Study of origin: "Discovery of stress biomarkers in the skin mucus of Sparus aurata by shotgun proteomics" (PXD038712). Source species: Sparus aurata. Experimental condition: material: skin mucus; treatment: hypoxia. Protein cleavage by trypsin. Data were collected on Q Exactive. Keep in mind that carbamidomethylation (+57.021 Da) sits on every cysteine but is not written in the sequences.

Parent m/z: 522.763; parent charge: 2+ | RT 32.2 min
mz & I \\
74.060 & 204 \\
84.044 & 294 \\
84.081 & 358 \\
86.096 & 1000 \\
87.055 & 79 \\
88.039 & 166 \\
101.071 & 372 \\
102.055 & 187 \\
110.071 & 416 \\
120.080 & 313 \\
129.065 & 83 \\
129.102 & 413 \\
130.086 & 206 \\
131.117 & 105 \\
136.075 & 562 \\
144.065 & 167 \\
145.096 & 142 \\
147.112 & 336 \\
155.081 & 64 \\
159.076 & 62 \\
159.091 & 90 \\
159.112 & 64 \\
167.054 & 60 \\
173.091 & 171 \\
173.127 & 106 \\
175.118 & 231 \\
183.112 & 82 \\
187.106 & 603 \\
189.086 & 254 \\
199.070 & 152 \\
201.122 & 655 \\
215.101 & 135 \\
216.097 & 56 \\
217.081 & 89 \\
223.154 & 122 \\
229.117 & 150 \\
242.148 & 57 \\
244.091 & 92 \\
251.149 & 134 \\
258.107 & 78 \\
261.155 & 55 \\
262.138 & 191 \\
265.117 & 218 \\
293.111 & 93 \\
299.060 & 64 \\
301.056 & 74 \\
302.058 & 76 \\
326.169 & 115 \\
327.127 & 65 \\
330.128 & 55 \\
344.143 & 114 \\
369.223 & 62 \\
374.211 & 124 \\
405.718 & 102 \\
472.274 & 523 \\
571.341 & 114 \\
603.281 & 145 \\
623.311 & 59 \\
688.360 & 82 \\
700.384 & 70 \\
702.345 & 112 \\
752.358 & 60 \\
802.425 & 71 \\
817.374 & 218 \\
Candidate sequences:
1. DTQEVPLDK (prob. 99%)
Modified residues: none
Cleavages seen: 6 of 8
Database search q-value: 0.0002
Protein match: YTH domain-containing family protein (YTHDF2, A0A671V9X3)
Protein's organism: Sparus aurata
Measured neutral mass: 1043.511 Da
Stretches of unproven order: D1-T2, P6-L7
Fragment assignments:
74.060: Imm-T
84.044: Imm-E-H2O
84.081: Imm-K-NH3
86.096: Imm-L/I
88.039: a1
101.071: Imm-Q
102.055: Imm-E
129.102: y1-H2O
130.086: y1-NH3
147.112: y1
189.086: a2
199.070: b2-H2O
217.081: b2
262.138: y2
326.169: int EVP
327.127: b3-H2O
405.718: y7-H2O²⁺
472.274: y4
571.341: y5
700.384: y6